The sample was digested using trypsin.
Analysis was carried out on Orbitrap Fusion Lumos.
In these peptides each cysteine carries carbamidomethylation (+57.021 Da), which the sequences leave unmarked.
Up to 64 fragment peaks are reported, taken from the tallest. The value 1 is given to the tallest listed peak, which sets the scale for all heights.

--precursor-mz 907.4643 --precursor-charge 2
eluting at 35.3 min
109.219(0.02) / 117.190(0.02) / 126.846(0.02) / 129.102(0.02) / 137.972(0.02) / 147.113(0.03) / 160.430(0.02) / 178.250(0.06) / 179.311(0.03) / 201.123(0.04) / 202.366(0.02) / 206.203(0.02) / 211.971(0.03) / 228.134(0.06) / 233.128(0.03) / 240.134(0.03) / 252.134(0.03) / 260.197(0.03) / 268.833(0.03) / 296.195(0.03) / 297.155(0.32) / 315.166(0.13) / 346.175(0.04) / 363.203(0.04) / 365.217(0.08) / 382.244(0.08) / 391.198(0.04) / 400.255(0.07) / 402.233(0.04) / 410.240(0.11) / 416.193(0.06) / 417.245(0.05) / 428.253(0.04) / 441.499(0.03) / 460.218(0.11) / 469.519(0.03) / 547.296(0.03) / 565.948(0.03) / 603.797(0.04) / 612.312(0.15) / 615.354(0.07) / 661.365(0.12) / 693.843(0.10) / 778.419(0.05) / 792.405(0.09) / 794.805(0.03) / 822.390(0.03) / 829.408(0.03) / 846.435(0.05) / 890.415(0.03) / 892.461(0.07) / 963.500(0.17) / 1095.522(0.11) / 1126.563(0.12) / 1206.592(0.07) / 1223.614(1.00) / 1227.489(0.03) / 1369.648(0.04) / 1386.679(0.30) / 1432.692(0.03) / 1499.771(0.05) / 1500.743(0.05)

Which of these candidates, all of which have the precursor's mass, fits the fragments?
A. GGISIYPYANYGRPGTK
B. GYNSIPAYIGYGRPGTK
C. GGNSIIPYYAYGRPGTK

GGISIYPYANYGRPGTK, choice A. Matched b and y ions per candidate: 15 for A, 4 for B and 4 for C.

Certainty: 99%
What each peak is: 129.10 y1-H2O, 147.11 y1, 201.12 internal IS, 228.13 b3, 297.16 b4-H2O, 315.17 b4, 400.26 a5, 402.23 y4, 410.24 b5-H2O, 428.25 b5, 603.80 y11-NH3++, 612.31 y11++, 615.35 y6, 693.84 y12++, 778.42 y7, 892.46 y8, 963.50 y9, 1126.56 y10, 1206.59 y11-NH3, 1223.61 y11, 1369.65 y12-NH3, 1386.68 y12, 1499.77 y13